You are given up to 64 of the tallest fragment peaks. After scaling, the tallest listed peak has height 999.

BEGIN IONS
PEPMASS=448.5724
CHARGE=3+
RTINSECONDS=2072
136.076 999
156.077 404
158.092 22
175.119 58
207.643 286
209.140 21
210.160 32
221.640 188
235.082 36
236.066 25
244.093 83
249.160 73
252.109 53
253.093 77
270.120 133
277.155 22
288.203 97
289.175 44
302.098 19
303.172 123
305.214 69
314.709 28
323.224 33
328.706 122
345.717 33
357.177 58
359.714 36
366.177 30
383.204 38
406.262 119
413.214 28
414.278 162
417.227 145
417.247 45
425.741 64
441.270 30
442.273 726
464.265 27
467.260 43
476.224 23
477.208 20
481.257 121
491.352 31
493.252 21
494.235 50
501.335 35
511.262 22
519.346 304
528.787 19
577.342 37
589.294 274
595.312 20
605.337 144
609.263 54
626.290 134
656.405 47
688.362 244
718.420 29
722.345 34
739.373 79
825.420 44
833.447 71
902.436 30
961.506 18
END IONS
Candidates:
  (+304.21)-HYLDQLNH, 99%
Elemental formula: C54[13C]7H91N15[15N]2O17
Theoretical neutral mass: 1342.6954 Da
Error: -0.1 ppm
Intensity explained: 65%
Bonds covered: 7 of 7
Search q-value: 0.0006
Measured neutral mass: 1342.695 Da
Order not fixed by the main ion series: none
Fragment ions: 156.077 = y(1), 270.120 = y(2), 383.204 = y(3), 511.262 = y(4), 626.290 = y(5), 739.373 = y(6), 902.436 = y(7), 442.273 = b(1), 221.640 = b(1)(2+), 605.337 = b(2), 303.172 = b(2)(2+), 718.420 = b(3), 359.714 = b(3)(2+), 833.447 = b(4), 417.227 = b(4)(2+), 961.506 = b(5), 481.257 = b(5)(2+), 252.109 = y(2)-H2O, 253.093 = y(2)-NH3, 366.177 = y(3)-NH3, 493.252 = y(4)-H2O, 494.235 = y(4)-NH3, 609.263 = y(5)-NH3, 722.345 = y(6)-NH3, 414.278 = a(1), 577.342 = a(2), 244.093 = internal DQ, 249.160 = internal YL-CO, 277.155 = internal YL, 357.177 = internal LDQ, 136.076 = immonium Y, 305.214 = whole tag

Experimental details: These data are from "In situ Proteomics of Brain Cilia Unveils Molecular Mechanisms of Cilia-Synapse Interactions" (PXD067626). Sample organism: Mus musculus. Conditions of this sample: extract: streptavidin-enriched biotinylated proteins; fraction: fraction 3. Enzymatic digestion was performed using trypsin. Fragmentation by HCD.